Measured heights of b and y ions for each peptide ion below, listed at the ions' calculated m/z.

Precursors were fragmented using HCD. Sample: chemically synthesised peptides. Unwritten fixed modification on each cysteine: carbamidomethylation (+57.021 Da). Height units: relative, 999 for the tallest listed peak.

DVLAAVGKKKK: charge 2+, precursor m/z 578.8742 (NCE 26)
(147.113,999) "y1"
(215.103,509) "b2"
(275.208,237) "y2"
(328.187,660) "b3"
(399.224,359) "b4"
(403.303,293) "y3"
(470.261,454) "b5"
(471.827,991) "y9²⁺"
(505.821,812) "b10²⁺"
(521.361,247) "y10²⁺"
(588.419,391) "y5"
(687.488,447) "y6"
(758.525,695) "y7"
(829.562,715) "y8"
(942.646,293) "y9"
(1010.636,429) "b10"

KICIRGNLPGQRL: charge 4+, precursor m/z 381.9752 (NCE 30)
(132.102,240) "y1"
(242.186,32) "b2"
(285.672,468) "y5²⁺"
(288.203,54) "y2"
(399.235,288) "y7²⁺"
(416.262,179) "y3"
(421.737,904) "b7²⁺"
(473.283,999) "y4"
(478.279,357) "b8²⁺"
(515.301,33) "b4"
(570.336,619) "y5"
(642.354,24) "y11²⁺"
(842.466,71) "b7"

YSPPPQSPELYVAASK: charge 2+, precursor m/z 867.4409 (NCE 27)
(147.113,5) "y1"
(234.145,12) "y2"
(251.103,4) "b2"
(305.182,8) "y3"
(348.155,2) "b3"
(376.219,9) "y4"
(445.208,7) "b4"
(475.287,4) "y5"
(532.785,1) "y10²⁺"
(596.814,1) "y11²⁺"
(638.351,3) "y6"
(645.340,57) "y12²⁺"
(670.320,1) "b6"
(693.867,165) "y13²⁺"
(742.393,999) "y14²⁺"
(751.435,3) "y7"
(757.352,3) "b7"
(785.909,11) "y15²⁺"
(880.477,1) "y8"
(977.530,18) "y9"
(1064.562,12) "y10"
(1192.621,3) "y11"
(1289.674,40) "y12"
(1386.726,37) "y13"
(1483.779,5) "y14"

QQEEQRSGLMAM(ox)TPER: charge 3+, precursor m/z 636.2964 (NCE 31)
(175.119,226) "y1"
(257.124,141) "b2"
(360.671,49) "y6²⁺"
(401.214,403) "y3"
(426.191,157) "y7²⁺"
(472.215,34) "b8²⁺"
(502.262,420) "y4"
(594.277,40) "b10²⁺"
(632.810,128) "y11²⁺"
(649.297,458) "y5"
(696.840,432) "y12²⁺"
(720.334,794) "y6"
(761.361,447) "y13²⁺"
(825.882,999) "y14²⁺"
(851.375,449) "y7"
(889.912,106) "y15²⁺"
(1021.481,124) "y9"
(1108.513,49) "y10"

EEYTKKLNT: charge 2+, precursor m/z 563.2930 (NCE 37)
(120.066,279) "y1"
(234.108,226) "y2"
(259.092,999) "b2"
(352.719,137) "y6²⁺"
(422.156,75) "b3"
(434.250,296) "y7²⁺"
(475.287,622) "y4"
(498.772,104) "y8²⁺"
(503.764,457) "b8²⁺"
(523.203,46) "b4"
(603.382,698) "y5"
(704.430,790) "y6"
(779.393,56) "b6"
(867.493,476) "y7"
(892.477,135) "b7"